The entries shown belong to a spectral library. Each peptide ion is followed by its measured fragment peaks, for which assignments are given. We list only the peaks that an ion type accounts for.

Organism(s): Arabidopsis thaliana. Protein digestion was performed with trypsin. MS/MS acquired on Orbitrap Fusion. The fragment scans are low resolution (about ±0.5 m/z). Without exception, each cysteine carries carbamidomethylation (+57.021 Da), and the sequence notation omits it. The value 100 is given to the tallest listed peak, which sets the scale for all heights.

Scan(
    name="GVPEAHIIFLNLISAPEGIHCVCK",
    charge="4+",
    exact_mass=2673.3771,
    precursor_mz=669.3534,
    peaks=[(120.35,11,"imm. F"),(129.31,37,"a2 or y1-18"),(157.18,12,"b2"),(254.29,5,"b3"),(355.25,19,"a4"),(550.61,100,"y9(2+)"),(585.95,20,"y10(2+)"),(629.64,73,"y11(2+)"),(686.11,48,"y12(2+)"),(703.44,10,"y5"),(742.60,13,"y13(2+)"),(799.64,10,"y14(2+) or b8-18"),(817.54,8,"b8"),(873.50,10,"y7"),(929.66,6,"y16(2+)"),(964.61,6,"b9"),(1077.70,5,"b10"),(1099.61,27,"y9"),(1100.58,15,"y9 iso1"),(1191.74,9,"b11"),(1192.81,7,"b11 iso1"),(1257.67,14,"y11"),(1258.67,8,"y11 iso1")]
)
Probability: 0.99

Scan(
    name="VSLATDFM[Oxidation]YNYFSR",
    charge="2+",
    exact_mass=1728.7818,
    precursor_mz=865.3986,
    peaks=[(120.26,39,"imm. F"),(136.18,98,"imm. Y"),(175.17,38,"y1"),(187.20,48,"b2"),(262.31,68,"y2"),(272.28,36,"a3"),(282.32,100,"b3-18"),(300.29,46,"b3"),(371.31,36,"b4"),(409.34,48,"y3"),(686.43,38,"y5"),(849.49,62,"y6"),(856.78,37,"parent-18(2+)"),(996.54,47,"y7"),(997.55,33,"y7 iso1"),(1143.64,54,"y8"),(1144.57,28,"y8 iso1"),(1258.68,65,"y9"),(1259.63,34,"y9 iso1"),(1359.67,72,"y10"),(1360.65,53,"y10 iso1"),(1430.70,39,"y11"),(1431.72,34,"y11 iso1")]
)
Probability: 0.99

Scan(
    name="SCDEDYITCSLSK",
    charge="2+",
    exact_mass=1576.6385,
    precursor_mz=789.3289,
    peaks=[(129.16,19,"y1-18"),(136.09,16,"imm. Y"),(147.17,11,"y1"),(248.23,25,"b2"),(363.12,18,"b3"),(434.32,12,"y4"),(594.37,16,"y5"),(695.40,41,"y6"),(696.31,18,"y6 iso1"),(780.03,100,"parent-18(2+)"),(808.50,24,"y7"),(971.56,24,"y8"),(972.42,12,"y8 iso1"),(1086.65,26,"y9"),(1087.67,16,"y9 iso1"),(1215.53,18,"y10"),(1216.63,11,"y10 iso1"),(1330.66,33,"y11"),(1331.75,18,"y11 iso1")]
)
Probability: 0.99